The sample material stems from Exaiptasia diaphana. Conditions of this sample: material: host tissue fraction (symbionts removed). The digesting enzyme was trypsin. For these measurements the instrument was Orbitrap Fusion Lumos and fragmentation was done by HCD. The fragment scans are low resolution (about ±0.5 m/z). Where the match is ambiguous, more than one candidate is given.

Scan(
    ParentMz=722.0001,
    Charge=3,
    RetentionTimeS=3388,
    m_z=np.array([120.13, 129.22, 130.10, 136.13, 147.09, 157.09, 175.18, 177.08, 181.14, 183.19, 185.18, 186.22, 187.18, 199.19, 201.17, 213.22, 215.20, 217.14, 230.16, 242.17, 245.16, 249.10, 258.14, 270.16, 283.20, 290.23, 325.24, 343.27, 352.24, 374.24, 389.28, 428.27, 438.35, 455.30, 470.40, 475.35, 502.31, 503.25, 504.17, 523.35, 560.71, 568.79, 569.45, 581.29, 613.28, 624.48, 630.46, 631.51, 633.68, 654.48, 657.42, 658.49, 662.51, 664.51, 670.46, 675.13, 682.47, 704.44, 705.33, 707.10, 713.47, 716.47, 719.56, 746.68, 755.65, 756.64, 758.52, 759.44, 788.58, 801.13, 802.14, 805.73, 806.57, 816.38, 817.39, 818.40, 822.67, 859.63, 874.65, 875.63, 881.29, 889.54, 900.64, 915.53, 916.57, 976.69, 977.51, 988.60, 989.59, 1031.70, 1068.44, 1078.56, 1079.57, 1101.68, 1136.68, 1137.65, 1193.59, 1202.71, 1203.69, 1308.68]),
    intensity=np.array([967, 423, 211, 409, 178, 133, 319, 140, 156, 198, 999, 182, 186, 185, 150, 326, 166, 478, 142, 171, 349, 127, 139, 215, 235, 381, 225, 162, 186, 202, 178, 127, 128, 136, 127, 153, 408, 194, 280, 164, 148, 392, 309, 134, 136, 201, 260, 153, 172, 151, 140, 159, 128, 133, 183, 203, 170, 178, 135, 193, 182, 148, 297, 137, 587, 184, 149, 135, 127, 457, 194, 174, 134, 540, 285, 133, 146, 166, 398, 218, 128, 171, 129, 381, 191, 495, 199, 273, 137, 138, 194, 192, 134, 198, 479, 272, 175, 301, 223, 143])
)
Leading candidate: LVGFFYEDDYVGEKPDDR [0.99]
Precursor error: -0.6 ppm
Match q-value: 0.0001
Source protein: Uncharacterized protein (A0A913YK66)
Residues: 101-118
Residues whose order the peaks leave open: L1-V2, P15-D16
Fragment assignments: 175.18: y1 | 290.23: y2 | 502.31: y4 | 630.46: y5 | 759.44: y6 | 816.38: y7 | 915.53: y8 | 1078.56: y9 | 1193.59: y10 | 1308.68: y11 | 719.56: y12^2 | 801.13: y13^2 | 874.65: y14^2 | 976.69: y16^2 | 213.22: b2 | 270.16: b3 | 675.13: b11^2 | 185.18: a2 | 389.28: a4 | 120.13: imm. F | 136.13: imm. Y | 817.39: y7 isotope | 916.57: y8 isotope | 1079.57: y9 isotope